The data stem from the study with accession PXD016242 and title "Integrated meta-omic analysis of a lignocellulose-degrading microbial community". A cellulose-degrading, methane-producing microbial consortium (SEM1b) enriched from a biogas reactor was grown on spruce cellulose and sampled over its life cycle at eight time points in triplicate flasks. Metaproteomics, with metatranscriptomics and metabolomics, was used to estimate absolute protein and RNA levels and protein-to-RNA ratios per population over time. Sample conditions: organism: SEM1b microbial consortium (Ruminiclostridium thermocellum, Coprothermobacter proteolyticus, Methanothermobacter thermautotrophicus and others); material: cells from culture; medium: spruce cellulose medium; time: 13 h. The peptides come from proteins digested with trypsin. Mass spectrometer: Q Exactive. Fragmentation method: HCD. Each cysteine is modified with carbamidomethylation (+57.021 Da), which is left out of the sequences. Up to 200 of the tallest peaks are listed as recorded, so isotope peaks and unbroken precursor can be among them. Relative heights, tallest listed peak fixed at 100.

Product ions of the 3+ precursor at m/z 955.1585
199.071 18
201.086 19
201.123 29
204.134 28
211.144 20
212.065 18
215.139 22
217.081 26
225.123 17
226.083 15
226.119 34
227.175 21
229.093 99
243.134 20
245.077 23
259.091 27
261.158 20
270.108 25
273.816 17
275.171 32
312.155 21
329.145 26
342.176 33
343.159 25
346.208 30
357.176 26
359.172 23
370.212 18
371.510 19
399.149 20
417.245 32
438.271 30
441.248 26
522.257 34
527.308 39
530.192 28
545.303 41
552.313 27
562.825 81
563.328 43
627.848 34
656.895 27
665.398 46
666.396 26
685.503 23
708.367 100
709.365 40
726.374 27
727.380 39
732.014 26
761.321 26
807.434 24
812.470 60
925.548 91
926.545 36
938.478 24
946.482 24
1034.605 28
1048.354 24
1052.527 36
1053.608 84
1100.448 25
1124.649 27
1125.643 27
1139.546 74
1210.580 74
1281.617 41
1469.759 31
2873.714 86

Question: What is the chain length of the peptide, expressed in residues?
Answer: The peptide has 29 residues.

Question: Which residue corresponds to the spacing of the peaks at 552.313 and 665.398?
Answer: The match is leucine or isoleucine (L/I): gap 113.085, residue mass 113.084.

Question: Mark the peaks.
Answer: y8 708.367, b9 925.548, b10 1053.608, y12 1139.546, y13 1210.580, b8 812.470, b7 665.398, y14 1281.617, y7 545.303, y8 M+1 709.365, b9 M+1 926.545, y11 1052.527, PQ internal 226.119, QVGG internal 342.176, y3 275.171, y5 417.245, b14 1469.759, y4 346.208, b4 438.271, y2 204.134, b11 M+1 1125.643, b11 1124.649, b6 552.313, ES internal 217.081, QAE internal 329.145, b7 M+1 666.396, y9 807.434, y10 938.478, EL-CO internal 215.139, IF internal 261.158, b2 211.144, EL internal 243.134, AE internal 201.086, ES-H2O internal 199.071, EL-H2O internal 225.123

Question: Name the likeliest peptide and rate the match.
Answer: LPQVGGIFIQAESELAASNMVYGAAAAGK
Estimated confidence: 99%

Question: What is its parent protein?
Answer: Ketoisovalerate oxidoreductase subunit VorB (VOR) (2-oxoisovalerate oxidoreductase beta chain) (2-oxoisovalerate ferredoxinreductase subunit beta) (COPRO5265_0785, B5Y8N5, Coprothermobacter proteolyticus), residues 44 to 72.

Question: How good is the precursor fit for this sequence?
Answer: Calc. m/z 955.1601, error -1.7 ppm.

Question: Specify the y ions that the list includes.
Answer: y2, y3, y4, y5, y7, y8, y9, y10, y11, y12, y13 and y14.

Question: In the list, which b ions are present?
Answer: b2, b4, b6, b7, b8, b9, b10, b11 and b14.